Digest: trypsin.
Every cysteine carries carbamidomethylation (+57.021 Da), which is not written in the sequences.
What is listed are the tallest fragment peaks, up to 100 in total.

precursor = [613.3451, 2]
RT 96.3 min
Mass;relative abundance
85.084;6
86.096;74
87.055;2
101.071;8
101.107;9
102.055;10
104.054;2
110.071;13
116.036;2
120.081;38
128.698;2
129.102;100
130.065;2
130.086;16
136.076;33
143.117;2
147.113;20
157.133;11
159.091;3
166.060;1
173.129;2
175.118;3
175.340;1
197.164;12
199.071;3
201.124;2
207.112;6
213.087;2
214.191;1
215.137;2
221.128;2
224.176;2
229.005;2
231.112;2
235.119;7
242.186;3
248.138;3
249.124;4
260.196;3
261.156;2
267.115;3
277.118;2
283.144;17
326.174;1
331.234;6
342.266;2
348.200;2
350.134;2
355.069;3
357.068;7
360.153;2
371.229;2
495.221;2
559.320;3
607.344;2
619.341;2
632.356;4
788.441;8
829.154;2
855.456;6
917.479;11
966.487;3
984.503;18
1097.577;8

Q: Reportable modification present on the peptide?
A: Nope.

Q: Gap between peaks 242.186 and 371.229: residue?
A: A gap of 129.043 fits glutamate (E), residue mass 129.043.

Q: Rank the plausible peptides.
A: KIETFFEALK [high, 99%]

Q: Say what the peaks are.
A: Imm-L/I = 86.096; a1 = 101.107; Imm-E = 102.055; Imm-F = 120.081; y1-H2O = 129.102; y1-NH3 = 130.086; y1 = 147.113; a2 = 214.191; b2-H2O = 224.176; b2 = 242.186; y2 = 260.196; y3 = 331.234; b3 = 371.229; FFEA internal = 495.221; y5 = 607.344; b5 = 619.341; y7 = 855.456; b8 = 966.487; y8 = 984.503; y9 = 1097.577

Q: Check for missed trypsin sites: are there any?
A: The chain stayed uncut after K1, which makes 1.